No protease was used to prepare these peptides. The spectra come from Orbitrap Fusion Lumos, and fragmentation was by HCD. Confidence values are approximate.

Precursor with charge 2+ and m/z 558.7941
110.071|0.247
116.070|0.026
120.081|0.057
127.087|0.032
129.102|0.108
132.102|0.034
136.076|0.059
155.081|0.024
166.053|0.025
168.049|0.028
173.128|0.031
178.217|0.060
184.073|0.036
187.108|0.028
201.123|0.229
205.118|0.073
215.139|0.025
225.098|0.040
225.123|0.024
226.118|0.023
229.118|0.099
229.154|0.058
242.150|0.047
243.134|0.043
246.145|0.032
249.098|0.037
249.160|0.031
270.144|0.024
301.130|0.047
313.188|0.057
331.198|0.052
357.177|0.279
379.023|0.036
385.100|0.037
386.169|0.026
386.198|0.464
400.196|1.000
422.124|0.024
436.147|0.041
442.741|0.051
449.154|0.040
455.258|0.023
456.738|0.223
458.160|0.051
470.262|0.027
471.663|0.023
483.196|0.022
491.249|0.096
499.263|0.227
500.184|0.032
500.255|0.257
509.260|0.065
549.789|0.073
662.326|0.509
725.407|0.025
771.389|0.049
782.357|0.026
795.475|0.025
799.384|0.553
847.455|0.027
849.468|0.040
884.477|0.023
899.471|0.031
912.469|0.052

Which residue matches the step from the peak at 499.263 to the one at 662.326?
It works out to 163.063, which fits tyrosine (Y) (residue mass 163.063).

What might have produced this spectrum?
#1 NRLDYHISV (prob. 98%)

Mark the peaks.
y2 205.12, y4 455.26, b4 499.26, b5 662.33, b6 799.38, b6++ 400.20, b7 912.47, b7++ 456.74, b8++ 500.26, y2-H2O 187.11, b6-NH3 782.36, b8-H2O++ 491.25, a6 771.39, a7 884.48, precursor-H2O++ 549.79, internal IS-CO 173.13, internal IS 201.12, internal LD 229.12, internal YH 301.13, immonium H 110.07, immonium Y 136.08

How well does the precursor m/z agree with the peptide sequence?
Calculated m/z 558.7935 implies an error of +1.2 ppm.

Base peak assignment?
At m/z 400.196: b6++, corresponding to the first 6 residues (NRLDYH), charge 2+.